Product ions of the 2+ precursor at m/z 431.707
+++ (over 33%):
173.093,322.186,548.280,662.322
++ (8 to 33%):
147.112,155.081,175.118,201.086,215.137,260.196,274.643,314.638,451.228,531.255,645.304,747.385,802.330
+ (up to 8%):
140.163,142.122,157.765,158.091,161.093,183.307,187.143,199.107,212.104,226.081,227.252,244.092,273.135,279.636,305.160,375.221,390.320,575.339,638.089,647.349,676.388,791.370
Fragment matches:
| m/z | ion |
|---|---|
| 175.12 | y1 |
| 322.19 | y2 |
| 451.23 | y3 |
| 548.28 | y4 |
| 274.64 | y4++ |
| 662.32 | y5 |
| 791.37 | y6 |
| 201.09 | b2 |
| 158.09 | y1-NH3 |
| 305.16 | y2-NH3 |
| 531.26 | y4-NH3 |
| 173.09 | a2 |
| 212.10 | int(NP) |
| 226.08 | int(EN-H2O) |
| 244.09 | int(EN) |
Matches:
  AENPEFR [99%]
Elemental formula: C37H55N11O13; Theoretical neutral mass: 861.3981 Da; Matched intensity: 70%; Bond coverage: 6 of 6; Neutral mass: 861.399 Da; Order not fixed by the main ion series: none

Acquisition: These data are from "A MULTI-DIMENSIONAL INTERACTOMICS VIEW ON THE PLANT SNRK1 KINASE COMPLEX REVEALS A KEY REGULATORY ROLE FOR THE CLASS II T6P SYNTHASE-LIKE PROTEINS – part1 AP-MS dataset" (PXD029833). Sampled organism(s): Arabidopsis thaliana. Digestion of the proteins employed trypsin.